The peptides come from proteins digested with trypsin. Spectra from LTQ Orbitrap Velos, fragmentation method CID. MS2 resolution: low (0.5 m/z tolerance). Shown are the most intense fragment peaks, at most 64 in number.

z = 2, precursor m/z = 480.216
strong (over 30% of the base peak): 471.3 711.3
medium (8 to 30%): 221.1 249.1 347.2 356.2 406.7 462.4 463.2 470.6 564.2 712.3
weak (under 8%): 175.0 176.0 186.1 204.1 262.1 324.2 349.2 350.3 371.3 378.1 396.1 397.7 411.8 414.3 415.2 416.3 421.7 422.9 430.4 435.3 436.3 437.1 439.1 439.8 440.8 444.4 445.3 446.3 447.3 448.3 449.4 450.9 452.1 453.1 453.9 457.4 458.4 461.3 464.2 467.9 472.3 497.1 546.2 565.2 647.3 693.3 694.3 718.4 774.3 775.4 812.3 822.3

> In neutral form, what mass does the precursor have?
By the relation M = (m/z − 1.00728) × 2, M is 958.417 Da.

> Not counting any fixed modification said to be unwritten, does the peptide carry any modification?
Yes, namely oxidation on M3.

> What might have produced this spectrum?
{"FTM[+15.9949]TNSSR": 0.99}

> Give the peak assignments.
221.1 (a2) | 249.1 (b2) | 262.1 (y2) | 347.2 (y6-H2O^2) | 349.2 (y3) | 356.2 (y6^2) | 378.1 (b3-H2O) | 396.1 (b3) | 406.7 (y7^2) | 445.3 (y4-H2O) | 463.2 (y4) | 464.2 (y4+i) | 471.3 (p-H2O^2) | 564.2 (y5) | 565.2 (y5+i) | 693.3 (y6-H2O) | 711.3 (y6) | 712.3 (y6+i) | 812.3 (y7)

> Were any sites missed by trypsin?
No.

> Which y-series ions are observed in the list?
y2, y3, y4, y5, y6 and y7.

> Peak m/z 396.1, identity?
The peak at m/z 396.1 belongs to b3, i.e. the first 3 residues (FTM), charge 1+.

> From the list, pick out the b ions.
b2 and b3.